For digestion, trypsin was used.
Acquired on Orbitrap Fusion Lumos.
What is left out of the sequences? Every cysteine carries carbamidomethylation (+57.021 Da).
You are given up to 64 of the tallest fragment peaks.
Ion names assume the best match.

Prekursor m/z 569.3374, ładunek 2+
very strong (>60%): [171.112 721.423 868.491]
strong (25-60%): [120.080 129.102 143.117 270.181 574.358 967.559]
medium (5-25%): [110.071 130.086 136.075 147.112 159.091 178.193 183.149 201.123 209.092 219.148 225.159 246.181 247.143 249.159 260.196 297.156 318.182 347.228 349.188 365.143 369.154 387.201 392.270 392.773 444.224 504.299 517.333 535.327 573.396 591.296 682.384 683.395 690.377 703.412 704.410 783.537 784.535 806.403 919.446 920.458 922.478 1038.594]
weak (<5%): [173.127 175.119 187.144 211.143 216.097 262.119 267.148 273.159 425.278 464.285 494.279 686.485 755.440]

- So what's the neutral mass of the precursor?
  1136.660 Da. Working: subtract the proton mass 1.00728 from the m/z, then multiply by 2.

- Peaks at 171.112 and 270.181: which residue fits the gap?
  Gap: 99.069 | Match: valine (V) | Residue mass: 99.068

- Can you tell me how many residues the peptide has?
  Length: 11 residues.

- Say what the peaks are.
  147.112,y1
260.196,y2
347.228,y3
517.333,y5
574.358,y6
721.423,y7
868.491,y8
967.559,y9
1038.594,y10
171.112,b2
270.181,b3
129.102,y1-H2O
130.086,y1-NH3
703.412,y7-H2O
143.117,a2
173.127,internal LS-CO
201.123,internal LS
219.148,internal VF-CO
247.143,internal VF
262.119,internal FGG
318.182,internal AVF
120.080,imm. F

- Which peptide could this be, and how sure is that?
  VAVFFGGLSIK
Assignment confidence: very strong
Probable second peptide in the scan: KIYIGDDNPLTLIVK (3+), giving y2 246.181, y5 573.396, b6 690.377, y7 783.537, b8 919.446